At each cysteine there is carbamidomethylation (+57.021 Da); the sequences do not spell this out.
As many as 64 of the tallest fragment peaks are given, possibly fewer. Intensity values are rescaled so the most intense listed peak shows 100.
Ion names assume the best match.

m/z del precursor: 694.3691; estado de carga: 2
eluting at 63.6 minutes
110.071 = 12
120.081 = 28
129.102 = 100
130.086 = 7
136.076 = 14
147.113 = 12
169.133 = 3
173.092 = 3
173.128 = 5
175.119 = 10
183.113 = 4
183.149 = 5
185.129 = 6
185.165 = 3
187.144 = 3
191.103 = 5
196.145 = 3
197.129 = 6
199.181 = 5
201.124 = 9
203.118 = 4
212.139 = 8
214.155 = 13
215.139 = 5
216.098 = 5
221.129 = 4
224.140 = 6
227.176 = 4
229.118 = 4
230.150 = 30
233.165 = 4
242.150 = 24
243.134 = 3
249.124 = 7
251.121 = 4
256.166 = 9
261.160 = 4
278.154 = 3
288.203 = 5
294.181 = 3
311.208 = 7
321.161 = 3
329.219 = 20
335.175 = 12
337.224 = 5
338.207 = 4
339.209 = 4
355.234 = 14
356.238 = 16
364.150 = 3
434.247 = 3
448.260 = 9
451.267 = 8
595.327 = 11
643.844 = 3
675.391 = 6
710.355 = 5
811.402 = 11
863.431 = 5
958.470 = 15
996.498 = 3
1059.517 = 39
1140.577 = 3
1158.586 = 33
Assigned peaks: 147.113 y1; 278.154 y2; 335.175 y3; 448.260 y4; 595.327 y5; 710.355 y6; 811.402 y7; 958.470 y8; 1059.517 y9; 1158.586 y10; 643.844 y11^2+; 230.150 b2; 329.219 b3; 129.102 y1-H2O; 130.086 y1-NH3; 1140.577 y10-H2O; 212.139 b2-H2O; 311.208 b3-H2O; 173.128 int(VT-CO); 183.113 int(VT-H2O); 201.124 int(VT); 221.129 int(TF-CO); 233.165 int(FL-CO); 249.124 int(TF); 261.160 int(FL); 364.150 int(FTD); 120.081 immonium F
Proposed peptides:
1. TKVTFTDFLGMK: 99%
Formula: C64H102N14O18S | Error: +1.4 ppm | Stretches of unproven order: none

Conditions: Proteins were digested with trypsin. Spectra were acquired by HCD fragmentation; the instrument was Orbitrap Exploris 480.